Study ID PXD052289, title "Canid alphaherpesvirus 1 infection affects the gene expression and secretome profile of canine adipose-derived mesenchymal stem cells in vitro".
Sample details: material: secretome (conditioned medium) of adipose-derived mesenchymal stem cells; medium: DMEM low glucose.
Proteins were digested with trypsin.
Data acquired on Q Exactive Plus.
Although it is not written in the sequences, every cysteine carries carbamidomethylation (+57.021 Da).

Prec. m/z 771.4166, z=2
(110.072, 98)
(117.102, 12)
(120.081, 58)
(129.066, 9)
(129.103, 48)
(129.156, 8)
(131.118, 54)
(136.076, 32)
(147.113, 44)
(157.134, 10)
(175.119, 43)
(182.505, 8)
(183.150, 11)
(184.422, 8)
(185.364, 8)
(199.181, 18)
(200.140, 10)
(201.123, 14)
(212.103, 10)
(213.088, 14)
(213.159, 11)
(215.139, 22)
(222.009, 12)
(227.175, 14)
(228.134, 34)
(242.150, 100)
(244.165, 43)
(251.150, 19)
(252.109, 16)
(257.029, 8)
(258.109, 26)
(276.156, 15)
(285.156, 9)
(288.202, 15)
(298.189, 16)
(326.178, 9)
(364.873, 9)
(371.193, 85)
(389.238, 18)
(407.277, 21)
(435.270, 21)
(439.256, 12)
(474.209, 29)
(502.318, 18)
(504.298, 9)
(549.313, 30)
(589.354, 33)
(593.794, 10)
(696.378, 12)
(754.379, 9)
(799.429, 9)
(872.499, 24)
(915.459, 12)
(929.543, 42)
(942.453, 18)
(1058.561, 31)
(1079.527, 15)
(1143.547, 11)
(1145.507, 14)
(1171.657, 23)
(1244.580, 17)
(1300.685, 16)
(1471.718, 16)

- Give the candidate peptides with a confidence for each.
  - LQEIEGPSVSILEK (90%)

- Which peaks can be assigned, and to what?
  y1-H2O = 129.103, y1 = 147.113, b2 = 242.150, y2 = 276.156, b3 = 371.193, y3 = 389.238, y4 = 502.318, y5 = 589.354, y8 = 872.499, y9 = 929.543, y10 = 1058.561, y11 = 1171.657, y12 = 1300.685

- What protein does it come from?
  Collagen alpha-1(XIV) chain (COL14A1, A0A8C0MKV9), residues 991 to 1004 (other genes whose proteins hold it: 1).